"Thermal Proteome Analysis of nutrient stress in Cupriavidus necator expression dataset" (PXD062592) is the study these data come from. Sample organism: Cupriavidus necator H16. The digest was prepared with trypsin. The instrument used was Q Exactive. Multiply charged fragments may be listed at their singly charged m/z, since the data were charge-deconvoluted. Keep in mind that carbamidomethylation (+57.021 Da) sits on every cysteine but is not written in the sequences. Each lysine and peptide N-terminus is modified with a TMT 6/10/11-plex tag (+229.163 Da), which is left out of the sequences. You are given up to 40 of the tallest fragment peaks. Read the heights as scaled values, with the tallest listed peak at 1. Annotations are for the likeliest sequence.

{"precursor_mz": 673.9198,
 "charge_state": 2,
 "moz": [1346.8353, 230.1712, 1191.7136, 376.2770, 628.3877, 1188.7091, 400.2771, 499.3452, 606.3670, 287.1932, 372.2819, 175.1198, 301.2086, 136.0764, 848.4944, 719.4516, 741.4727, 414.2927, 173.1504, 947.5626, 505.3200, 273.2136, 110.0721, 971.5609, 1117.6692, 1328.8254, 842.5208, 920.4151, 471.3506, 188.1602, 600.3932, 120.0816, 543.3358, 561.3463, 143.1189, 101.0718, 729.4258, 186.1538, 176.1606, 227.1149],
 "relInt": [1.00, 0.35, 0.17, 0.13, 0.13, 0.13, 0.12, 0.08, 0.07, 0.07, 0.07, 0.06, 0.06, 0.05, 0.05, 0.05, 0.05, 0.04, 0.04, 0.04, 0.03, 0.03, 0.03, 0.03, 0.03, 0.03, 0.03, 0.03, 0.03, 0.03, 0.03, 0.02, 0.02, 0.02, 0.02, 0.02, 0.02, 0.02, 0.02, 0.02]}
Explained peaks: 376.28 y1+ +K; 505.32 y2+ +E; 606.37 y3+ +T; 719.45 y4+ +I; 848.49 y5+ +E; 947.56 y6+ +V; 287.19 b1+ +G; 400.28 b2+ +L; 499.35 b3+ +V; 628.39 b4+ +E; 741.47 b5+ +I; 842.52 b6+ +T; 971.56 b7+ +E; 372.28 a2+; 471.35 a3+; 600.39 a4+; 1346.84 precursor+; 230.17 cleaved tag
Leading candidate: GLVEITEK 99%
Modifications: only the fixed ones
Elemental formula: C55[13C]8H109N11[15N]2O18
Intensity explained: 72%
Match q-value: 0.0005
Protein match: DUF2147 domain-containing protein (H16_A3181, Q0K6W5)
Protein positions: 48-55
Species: Cupriavidus necator
Observed mass: 1345.825 Da
Residues the ladder does not order: none